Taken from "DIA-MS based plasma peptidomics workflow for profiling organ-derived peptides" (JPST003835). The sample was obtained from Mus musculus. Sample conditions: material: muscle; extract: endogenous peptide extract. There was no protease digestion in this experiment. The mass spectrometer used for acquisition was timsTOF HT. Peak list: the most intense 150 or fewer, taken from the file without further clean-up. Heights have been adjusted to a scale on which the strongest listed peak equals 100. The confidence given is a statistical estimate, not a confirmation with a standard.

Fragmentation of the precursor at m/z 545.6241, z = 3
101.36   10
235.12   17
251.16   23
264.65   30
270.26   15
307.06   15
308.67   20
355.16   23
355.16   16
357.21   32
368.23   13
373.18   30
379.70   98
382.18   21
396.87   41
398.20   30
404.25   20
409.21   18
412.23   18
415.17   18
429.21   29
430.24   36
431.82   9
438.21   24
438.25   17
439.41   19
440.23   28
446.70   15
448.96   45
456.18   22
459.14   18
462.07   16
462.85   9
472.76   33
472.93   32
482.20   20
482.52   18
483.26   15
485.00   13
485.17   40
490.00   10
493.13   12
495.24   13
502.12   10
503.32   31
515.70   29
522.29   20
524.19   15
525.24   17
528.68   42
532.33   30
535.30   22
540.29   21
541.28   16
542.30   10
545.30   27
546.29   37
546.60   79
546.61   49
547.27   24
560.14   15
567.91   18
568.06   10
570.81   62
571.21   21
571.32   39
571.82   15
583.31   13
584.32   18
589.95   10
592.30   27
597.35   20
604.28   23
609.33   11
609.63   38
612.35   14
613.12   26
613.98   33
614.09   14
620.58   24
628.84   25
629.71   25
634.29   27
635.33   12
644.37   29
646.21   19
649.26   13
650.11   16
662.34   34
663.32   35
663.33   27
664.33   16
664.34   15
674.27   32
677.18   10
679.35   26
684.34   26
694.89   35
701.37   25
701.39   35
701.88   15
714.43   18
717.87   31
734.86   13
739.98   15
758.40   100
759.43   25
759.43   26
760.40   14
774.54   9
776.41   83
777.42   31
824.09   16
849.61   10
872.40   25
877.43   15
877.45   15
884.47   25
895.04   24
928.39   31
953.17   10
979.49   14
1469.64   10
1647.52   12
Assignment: PHPYPALTPEQKKE [very strong, 99%]
PTMs: none | Elemental formula: C75H115N19O22 | Intensity explained: 23% | Cleavages seen: 7 of 13 | From protein: Fructose-bisphosphate aldolase A (Aldoa, P05064) | Location: 2-15 | Measured neutral mass: 1633.850 Da
Assigned peaks: 235.12 b2, 355.16 int. PEQ, 379.70 y6^2, 404.25 y3, 429.21 int. PYPA, 430.24 y7^2, 495.24 b4, 522.29 y9^2, 542.30 int. PYPAL, 570.81 y10^2, 571.32 y10^2+i, 571.82 y10^2+2i, 592.30 b5, 635.33 a6, 663.32 b6, 758.40 y6, 760.40 y13-H2O^2, 776.41 b7, 777.42 b7+i, 877.45 b8